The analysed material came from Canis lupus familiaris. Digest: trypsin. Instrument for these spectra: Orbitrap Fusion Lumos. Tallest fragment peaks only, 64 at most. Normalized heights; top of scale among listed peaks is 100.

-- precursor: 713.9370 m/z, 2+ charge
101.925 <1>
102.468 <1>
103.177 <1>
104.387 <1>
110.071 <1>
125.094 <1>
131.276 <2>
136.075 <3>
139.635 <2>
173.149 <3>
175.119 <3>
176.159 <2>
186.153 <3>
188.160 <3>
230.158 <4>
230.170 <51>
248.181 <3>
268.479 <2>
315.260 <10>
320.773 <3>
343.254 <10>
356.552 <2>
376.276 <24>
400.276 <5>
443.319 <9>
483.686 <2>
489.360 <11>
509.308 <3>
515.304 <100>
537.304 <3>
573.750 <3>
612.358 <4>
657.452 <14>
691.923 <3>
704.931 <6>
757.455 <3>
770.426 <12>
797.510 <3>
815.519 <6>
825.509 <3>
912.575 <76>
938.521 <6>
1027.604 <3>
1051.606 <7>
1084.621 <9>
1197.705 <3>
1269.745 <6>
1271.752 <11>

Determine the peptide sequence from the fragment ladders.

Taking the precursor at m/z 713.9370 with its charge of 2+, we get a neutral mass of 1425.859 Da.

Reading the y ions from the C-terminus, with water plus a proton (19.018) as the start:
y1 376.276: +357.258 = K(+229.16)
y2 489.360: +113.084 = L/I
y4 657.452: +168.092 = possibly A + P
y6 815.519: +158.067 = possibly A + S, or G + T
y7 912.575: +97.056 = P
y8 1027.604: +115.029 = D
y9 1084.621: +57.017 = G
Going from the last y ion to the whole peptide (MH+): 342.25 = L/I with the terminal +229.16

Series: b; read from: N-terminus; start: a proton (1.007):
b1 343.254: +342.247 = L/I with the terminal +229.16
b2 400.276: +57.022 = G
b3 515.304: +115.028 = D
b4 612.358: +97.054 = P
b6 770.426: +158.068 = possibly A + S, or G + T
b8 938.521: +168.095 = possibly A + P
b9 1051.606: +113.085 = L/I
Interval from the last b ion to the full peptide (MH+ less H2O): 357.25 = K(+229.16)

So far the sequence reads [+229.1629]-LGDP[158.068][168.095]LK[+229.1629], with masses in place of the unread parts. Read L as L or I.

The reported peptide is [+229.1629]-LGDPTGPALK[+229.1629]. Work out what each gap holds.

Gap 158.068 -> TG (158.069)
Gap 168.095 -> PA (168.090)
Its calculated mass is 1425.860 Da, and the precursor gives 1425.859.

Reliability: 0.99
Fragment assignments:
y1	376.28
y2	489.36
y4	657.45
y6	815.52
y7	912.58
y8	1027.60
y9	1084.62
b1	343.25
b2	400.28
b3	515.30
b4	612.36
b6	770.43
b8	938.52
b9	1051.61
y6-H2O	797.51
a1	315.26
p-H2O++	704.93
PTGPAL internal	537.30
whole tag	230.17